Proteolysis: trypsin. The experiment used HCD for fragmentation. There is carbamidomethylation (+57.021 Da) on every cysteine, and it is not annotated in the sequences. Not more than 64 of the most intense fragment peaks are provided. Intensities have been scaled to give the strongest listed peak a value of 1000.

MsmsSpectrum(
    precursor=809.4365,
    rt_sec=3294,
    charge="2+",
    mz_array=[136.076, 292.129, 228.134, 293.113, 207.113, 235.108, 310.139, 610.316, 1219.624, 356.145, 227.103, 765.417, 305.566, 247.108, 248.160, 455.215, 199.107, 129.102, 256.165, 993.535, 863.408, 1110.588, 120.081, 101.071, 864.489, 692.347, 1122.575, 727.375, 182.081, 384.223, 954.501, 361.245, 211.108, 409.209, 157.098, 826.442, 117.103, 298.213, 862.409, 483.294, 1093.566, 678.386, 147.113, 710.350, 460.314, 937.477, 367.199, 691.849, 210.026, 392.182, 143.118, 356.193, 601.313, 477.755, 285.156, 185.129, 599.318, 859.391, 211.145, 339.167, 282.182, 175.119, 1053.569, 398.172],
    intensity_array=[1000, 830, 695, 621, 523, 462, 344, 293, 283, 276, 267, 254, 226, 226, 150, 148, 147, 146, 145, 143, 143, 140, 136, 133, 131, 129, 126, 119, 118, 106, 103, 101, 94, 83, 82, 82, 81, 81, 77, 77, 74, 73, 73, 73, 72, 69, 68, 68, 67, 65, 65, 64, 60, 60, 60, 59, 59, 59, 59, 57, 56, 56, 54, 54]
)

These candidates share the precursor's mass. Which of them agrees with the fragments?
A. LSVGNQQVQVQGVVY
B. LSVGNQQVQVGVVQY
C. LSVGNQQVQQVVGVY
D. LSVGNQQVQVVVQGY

Answer: B
b and y ions matched: 6 for A, 9 for B, 5 for C and 6 for D.

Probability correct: 99%
Fragment annotation:
mz,ion
101.071,Imm-Q
136.076,Imm-Y
182.081,y1
256.165,int(VGV)
282.182,b3-H2O
285.156,int(QVG)
292.129,y2-H2O
293.113,y2-NH3
310.139,y2
356.193,int(QQV)
384.223,int(VQVG)
392.182,y3-NH3
409.209,y3
599.318,b6
710.350,b7-NH3
727.375,b7
826.442,b8
937.477,b9-NH3
954.501,b9
1053.569,b10
1093.566,b11-NH3
1110.588,b11